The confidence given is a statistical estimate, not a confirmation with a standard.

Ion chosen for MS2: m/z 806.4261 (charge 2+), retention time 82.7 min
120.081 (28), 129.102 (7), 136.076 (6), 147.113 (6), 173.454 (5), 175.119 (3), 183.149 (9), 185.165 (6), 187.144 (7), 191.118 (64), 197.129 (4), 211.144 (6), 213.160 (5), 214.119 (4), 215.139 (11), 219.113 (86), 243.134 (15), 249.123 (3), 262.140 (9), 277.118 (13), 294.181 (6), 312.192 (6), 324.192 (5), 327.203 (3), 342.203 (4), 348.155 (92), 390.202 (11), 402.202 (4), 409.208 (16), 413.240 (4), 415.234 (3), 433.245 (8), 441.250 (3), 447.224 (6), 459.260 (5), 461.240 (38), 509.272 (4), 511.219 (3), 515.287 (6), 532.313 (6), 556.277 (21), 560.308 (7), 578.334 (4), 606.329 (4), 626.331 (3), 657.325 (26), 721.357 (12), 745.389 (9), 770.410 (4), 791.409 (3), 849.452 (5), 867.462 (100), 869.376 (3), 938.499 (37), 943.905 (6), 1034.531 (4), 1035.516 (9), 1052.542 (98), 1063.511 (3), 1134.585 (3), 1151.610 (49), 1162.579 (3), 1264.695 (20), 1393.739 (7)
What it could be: {"AFELVNAPLTFFDK": 0.99}
PTMs: none | Monoisotopic mass: 1610.8344 Da | Error: +2.0 ppm | Matched intensity: 93% | Bonds covered: 12 of 13 | Organism: Sulfurospirillum multivorans | Precursor neutral mass: 1610.838 Da | Residues whose order the peaks leave open: A1-F2
Assigned peaks: 120.081 [immonium F], 129.102 [y_1-18], 147.113 [y_1], 183.149 [int. PL-28], 185.165 [int. LV-28], 187.144 [int. LT-28], 191.118 [a_2], 197.129 [int. LT-18], 211.144 [int. PL], 213.160 [int. LV], 214.119 [int. VN], 215.139 [int. LT], 219.113 [b_2], 243.134 [int. EL], 249.123 [int. TF], 262.140 [y_2], 277.118 [int. FE], 294.181 [int. PLT-18], 312.192 [int. PLT], 324.192 [int. ELV-18], 327.203 [int. LVN], 342.203 [int. ELV], 348.155 [b_3], 390.202 [int. FEL], 409.208 [y_3], 433.245 [a_4], 459.260 [int. PLTF], 461.240 [b_4], 511.219 [int. TFFD], 532.313 [a_5], 556.277 [y_4], 560.308 [b_5], 606.329 [int. PLTFF], 657.325 [y_5], 721.357 [int. PLTFFD], 745.389 [b_7], 770.410 [y_6], 849.452 [y_7-18], 867.462 [y_7], 938.499 [y_8], 1034.531 [y_9-18], 1035.516 [y_9-17], 1052.542 [y_9], 1134.585 [y_10-17], 1151.610 [y_10], 1264.695 [y_11], 1393.739 [y_12]

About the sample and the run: Organisms in this study: Sulfurospirillum multivorans and Sulfurospirillum cavolei NBRC 109482. The sample: material: cells; extract: crude extract, short SDS gel cleanup. The peptides come from proteins digested with trypsin. For these measurements the instrument was Orbitrap Fusion and fragmentation was done by HCD.